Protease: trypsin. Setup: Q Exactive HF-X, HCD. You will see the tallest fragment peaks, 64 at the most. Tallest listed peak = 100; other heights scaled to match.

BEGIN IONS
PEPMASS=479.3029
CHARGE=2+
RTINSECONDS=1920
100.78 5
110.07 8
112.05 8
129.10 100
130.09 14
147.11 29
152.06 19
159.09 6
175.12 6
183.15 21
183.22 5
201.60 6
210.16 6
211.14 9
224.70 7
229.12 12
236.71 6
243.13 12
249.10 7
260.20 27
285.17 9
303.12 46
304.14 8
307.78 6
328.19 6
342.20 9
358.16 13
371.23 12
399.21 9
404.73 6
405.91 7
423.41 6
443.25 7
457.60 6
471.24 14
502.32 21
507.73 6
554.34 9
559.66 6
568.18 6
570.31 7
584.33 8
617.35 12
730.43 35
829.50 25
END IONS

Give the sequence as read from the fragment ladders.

The precursor's neutral mass is 956.591 Da, given m/z 479.3029 and charge 2+.

y series, read from the C-terminus, beginning at water plus a proton (19.018):
y1 147.11: +128.09 = K
y2 260.20: +113.09 = L/I
y4 502.32: +242.12 = a gap consistent with E + L/I, or K + N, or N + Q
y5 617.35: +115.03 = D
y6 730.43: +113.08 = L/I
y7 829.50: +99.07 = V
From the last y ion up to MH+: 128.10 = K

Result: KVLD[gap 242.12]LK, incomplete where a mass is shown. Any L could be I.

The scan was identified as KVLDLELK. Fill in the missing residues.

242.12 Da is LE, whose residues add up to 242.127.
Calculated mass 956.591 Da; observed 956.591 Da.

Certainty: confident
Peak identities: 147.11 (y1), 260.20 (y2), 502.32 (y4), 617.35 (y5), 730.43 (y6), 829.50 (y7), 129.10 (y1-H2O), 130.09 (y1-NH3), 371.23 (y3-H2O), 210.16 (b2-H2O), 211.14 (b2-NH3), 328.19 (VLD internal), 342.20 (LDL internal), 358.16 (DLE internal), 471.24 (LDLE internal)